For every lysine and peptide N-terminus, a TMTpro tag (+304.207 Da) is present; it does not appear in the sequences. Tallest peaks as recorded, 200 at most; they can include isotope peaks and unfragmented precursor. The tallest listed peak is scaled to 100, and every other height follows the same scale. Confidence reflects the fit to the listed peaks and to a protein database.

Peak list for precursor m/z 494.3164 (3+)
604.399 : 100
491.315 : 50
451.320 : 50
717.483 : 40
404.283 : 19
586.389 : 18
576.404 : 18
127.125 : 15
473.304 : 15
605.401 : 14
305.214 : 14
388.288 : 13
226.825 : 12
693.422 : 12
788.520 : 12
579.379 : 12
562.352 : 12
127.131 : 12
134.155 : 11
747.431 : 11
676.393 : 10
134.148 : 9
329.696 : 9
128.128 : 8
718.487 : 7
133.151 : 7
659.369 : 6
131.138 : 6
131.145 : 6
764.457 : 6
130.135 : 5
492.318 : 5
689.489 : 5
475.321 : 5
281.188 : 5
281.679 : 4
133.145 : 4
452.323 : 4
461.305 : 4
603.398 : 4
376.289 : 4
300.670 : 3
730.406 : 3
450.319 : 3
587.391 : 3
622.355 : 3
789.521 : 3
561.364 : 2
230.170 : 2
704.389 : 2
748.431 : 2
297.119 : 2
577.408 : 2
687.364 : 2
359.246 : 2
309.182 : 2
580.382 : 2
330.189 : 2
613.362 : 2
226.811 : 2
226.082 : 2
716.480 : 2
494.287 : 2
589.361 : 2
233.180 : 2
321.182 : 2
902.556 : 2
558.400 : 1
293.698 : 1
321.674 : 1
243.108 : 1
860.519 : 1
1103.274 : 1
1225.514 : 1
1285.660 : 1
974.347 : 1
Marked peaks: [(451.320, "y1 +K"), (579.379, "y2 +Q"), (693.422, "y3 +N"), (764.457, "y4 +A"), (404.283, "b1 +V"), (491.315, "b2 +S"), (604.399, "b3 +L"), (717.483, "b4 +L"), (788.520, "b5 +A"), (902.556, "b6 +N"), (561.364, "y2-H2O"), (562.352, "y2-NH3"), (281.679, "y2-NH3(2+)"), (676.393, "y3-NH3"), (747.431, "y4-NH3"), (860.519, "y5-NH3"), (473.304, "b2-H2O"), (586.389, "b3-H2O"), (376.289, "a1"), (576.404, "a3"), (689.489, "a4"), (243.108, "int. NQ"), (305.214, "intact tag"), (127.125, "tag reporter"), (127.131, "tag reporter"), (128.128, "tag reporter"), (130.135, "tag reporter"), (131.138, "tag reporter"), (131.145, "tag reporter"), (133.145, "tag reporter"), (133.151, "tag reporter"), (134.148, "tag reporter"), (134.155, "tag reporter"), (452.323, "y1 iso1"), (492.318, "b2 iso1"), (577.408, "a3 iso1"), (580.382, "y2 iso1"), (587.391, "b3-H2O iso1"), (605.401, "b3 iso1"), (718.487, "b4 iso1"), (748.431, "y4-NH3 iso1"), (789.521, "b5 iso1")]
Likeliest peptide: VSLLANQK, near certain
Elemental formula: C54[13C]14H119N13[15N]4O18 | Precursor error: +0.2 ppm | Backbone bonds with an ion: 7 of 7 | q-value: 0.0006 | Stretches of unproven order: none

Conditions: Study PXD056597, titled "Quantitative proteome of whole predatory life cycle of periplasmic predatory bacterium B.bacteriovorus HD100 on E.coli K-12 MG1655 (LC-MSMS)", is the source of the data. Sample origin: Bdellovibrio bacteriovorus HD100. Sample details: strain: HD100 and K-12 MG1655; material: cell pellet; genotype: wild type; medium: Ca/HEPES buffer. Proteolysis was carried out with trypsin. Run on Orbitrap Fusion Lumos.